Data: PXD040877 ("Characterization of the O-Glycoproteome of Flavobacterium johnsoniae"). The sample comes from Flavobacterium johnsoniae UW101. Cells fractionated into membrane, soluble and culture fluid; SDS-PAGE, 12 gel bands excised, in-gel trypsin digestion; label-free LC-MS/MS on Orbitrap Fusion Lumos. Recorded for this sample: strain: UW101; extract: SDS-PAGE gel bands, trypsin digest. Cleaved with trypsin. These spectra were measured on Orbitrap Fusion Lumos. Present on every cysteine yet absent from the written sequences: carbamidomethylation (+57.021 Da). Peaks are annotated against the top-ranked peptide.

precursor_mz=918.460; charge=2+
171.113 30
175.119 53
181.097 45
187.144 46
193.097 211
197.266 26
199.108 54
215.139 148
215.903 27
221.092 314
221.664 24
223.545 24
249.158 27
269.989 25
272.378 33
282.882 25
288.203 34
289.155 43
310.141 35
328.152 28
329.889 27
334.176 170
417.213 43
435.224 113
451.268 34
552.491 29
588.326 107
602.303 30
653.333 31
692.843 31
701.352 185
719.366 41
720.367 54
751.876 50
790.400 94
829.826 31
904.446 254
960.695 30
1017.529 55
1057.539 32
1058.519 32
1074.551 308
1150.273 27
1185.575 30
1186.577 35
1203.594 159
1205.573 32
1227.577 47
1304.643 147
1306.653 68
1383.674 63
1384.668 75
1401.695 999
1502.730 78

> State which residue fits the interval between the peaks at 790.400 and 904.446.
The gap is 114.046, which matches asparagine (N), residue mass 114.043.

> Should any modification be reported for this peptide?
Negative.

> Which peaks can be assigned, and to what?
y1	175.119
y2	288.203
y3	451.268
y4	588.326
y5	719.366
y6	790.400
y7	904.446
y8	1017.529
y9	1074.551
y10	1203.594
y10++	602.303
y11	1304.643
y12	1401.695
y12++	701.352
y13	1502.730
y13++	751.876
b2	221.092
b3	334.176
b4	435.224
y10-H2O	1185.575
y10-NH3	1186.577
y12-H2O	1383.674
y12-NH3	1384.668
y12-NH3++	692.843
b4-H2O	417.213
a2	193.097
internal-GI	171.113
internal-TP-H2O	181.097
internal-LT-CO	187.144
internal-TP	199.108
internal-LT	215.139
internal-PTE-H2O	310.141
internal-PTE	328.152

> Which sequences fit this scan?
GYLTPTEGINAMHYLR (very strong)

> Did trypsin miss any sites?
Zero missed sites.

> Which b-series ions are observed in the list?
b2, b3 and b4.

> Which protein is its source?
Chitinase ChiA (chiA, A5FB63), residues 1415 to 1430.

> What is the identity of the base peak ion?
m/z 1401.695, ion y12, the last 12 residues (PTEGINAMHYLR), charge 1+.